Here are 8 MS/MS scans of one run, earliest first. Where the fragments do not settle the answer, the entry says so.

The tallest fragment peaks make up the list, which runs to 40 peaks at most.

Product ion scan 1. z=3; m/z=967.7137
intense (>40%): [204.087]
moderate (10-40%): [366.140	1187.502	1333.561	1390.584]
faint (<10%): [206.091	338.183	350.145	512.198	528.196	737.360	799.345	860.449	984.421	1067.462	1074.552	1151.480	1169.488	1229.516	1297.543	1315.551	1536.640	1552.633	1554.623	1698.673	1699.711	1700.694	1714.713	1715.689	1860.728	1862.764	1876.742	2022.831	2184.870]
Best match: unknown

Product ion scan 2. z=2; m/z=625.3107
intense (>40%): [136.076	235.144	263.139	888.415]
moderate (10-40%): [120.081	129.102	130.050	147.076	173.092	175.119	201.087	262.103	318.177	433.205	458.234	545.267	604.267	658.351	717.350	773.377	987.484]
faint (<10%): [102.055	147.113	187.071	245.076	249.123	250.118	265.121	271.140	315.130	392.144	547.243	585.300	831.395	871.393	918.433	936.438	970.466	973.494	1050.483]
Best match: FEDVVNQSSPK - speculative
Interpreted peaks:
120.081: F immonium
129.102: y_1-H2O
102.055: E immonium
249.123: a_2
973.494: y_9
147.113: y_1
392.144: b_3

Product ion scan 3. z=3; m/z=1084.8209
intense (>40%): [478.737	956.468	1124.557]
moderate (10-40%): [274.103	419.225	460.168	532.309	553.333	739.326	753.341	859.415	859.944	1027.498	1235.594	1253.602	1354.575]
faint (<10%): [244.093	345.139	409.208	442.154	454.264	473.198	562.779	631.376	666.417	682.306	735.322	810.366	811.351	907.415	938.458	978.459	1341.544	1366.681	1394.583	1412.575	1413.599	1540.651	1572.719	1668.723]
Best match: no reliable match

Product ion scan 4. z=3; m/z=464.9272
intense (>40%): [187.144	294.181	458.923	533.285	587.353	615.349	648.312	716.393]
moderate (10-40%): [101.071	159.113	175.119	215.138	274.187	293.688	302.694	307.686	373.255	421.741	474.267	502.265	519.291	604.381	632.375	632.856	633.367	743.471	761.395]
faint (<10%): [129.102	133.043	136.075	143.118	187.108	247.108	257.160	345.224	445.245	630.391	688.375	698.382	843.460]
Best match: no peptide assigned

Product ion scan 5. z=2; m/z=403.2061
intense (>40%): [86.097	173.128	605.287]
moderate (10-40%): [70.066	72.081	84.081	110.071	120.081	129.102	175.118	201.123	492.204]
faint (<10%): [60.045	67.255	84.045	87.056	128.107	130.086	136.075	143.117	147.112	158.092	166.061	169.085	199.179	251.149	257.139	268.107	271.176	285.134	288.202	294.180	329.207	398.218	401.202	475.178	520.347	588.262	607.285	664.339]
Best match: no reliable match

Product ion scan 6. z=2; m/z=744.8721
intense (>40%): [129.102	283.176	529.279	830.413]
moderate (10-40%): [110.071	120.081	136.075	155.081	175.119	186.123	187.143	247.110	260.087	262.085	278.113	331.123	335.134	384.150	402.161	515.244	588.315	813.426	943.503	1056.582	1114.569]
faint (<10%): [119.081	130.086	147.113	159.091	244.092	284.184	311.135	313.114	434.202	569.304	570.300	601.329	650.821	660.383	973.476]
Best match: TC(cam)LPGFPGAPC(cam)AIK - good
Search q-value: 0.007; From protein: Host cell factor 1 (Hcfc1, Q61191); Protein positions: 1895-1908
Interpreted peaks:
129.102: y_1-H2O
813.426: y_8
262.085: b_2
1114.569: y_11
588.315: y_5
120.081: F immonium
147.113: y_1
130.086: y_1-NH3

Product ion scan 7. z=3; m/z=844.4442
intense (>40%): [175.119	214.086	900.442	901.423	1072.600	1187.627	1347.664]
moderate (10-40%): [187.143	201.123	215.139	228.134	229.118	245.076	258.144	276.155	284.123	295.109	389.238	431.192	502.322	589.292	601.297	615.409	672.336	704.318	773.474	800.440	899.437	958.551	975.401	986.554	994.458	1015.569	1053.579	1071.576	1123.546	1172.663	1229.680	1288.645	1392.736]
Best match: unassigned

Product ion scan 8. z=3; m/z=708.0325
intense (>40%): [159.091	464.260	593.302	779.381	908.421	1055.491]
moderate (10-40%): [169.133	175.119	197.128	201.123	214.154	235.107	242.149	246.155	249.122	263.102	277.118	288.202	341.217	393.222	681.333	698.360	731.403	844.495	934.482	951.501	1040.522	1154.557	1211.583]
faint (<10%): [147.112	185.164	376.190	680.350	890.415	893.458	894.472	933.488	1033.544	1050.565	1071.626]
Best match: no peptide assigned

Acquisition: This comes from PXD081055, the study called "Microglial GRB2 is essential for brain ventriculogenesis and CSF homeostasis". Taxonomy: Mus musculus. The study asks how loss of the adaptor protein GRB2 in microglia affects brain development and cerebrospinal fluid homeostasis. Whole brains from control (Grb2 fl/fl) mice and hydrocephalic mice with microglia-specific Grb2 deletion (Cx3cr1-Cre Grb2 fl/fl) were compared by label-free proteomics. Sample conditions: material: whole brain; genotype: wild type (Grb2 fl/fl control). enzyme=trypsin. Which instrument and fragmentation? Q Exactive Plus and HCD.